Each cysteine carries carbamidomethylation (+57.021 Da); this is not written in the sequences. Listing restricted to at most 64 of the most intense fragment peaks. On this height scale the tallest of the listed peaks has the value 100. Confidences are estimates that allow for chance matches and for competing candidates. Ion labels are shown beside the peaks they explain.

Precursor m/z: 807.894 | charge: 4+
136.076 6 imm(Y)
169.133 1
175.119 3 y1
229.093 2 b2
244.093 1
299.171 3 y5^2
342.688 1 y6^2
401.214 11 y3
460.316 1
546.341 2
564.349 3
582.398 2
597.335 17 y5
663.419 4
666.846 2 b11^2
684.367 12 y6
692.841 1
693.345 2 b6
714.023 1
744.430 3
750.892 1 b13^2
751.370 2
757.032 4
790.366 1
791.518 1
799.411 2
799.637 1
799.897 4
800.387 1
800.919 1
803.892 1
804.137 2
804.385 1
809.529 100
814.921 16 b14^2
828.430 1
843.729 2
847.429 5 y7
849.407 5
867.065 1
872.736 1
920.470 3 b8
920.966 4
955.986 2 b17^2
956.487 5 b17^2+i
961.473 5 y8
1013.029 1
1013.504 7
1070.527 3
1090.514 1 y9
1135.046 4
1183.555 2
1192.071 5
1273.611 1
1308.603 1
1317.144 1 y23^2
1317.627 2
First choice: NNNPRPVQQQRPAQPNANNENYSPVPER [99%]
Chemical formula: C134H210N48O46
Intensity explained: 35%
Backbone bonds with an ion: 15 of 27
Taxon: Bacteroides intestinalis
Observed mass: 3227.547 Da
Order not fixed by the main ion series: N3-R5, V7-Q8, Q9-R11, P12-A13, P15-A17, P24-V25, P26-E27

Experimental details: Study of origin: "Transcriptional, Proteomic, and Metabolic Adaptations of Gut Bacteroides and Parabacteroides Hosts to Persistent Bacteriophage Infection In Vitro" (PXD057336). Protein cleavage by trypsin. Instrument: Orbitrap Exploris 480 (fragmentation by HCD).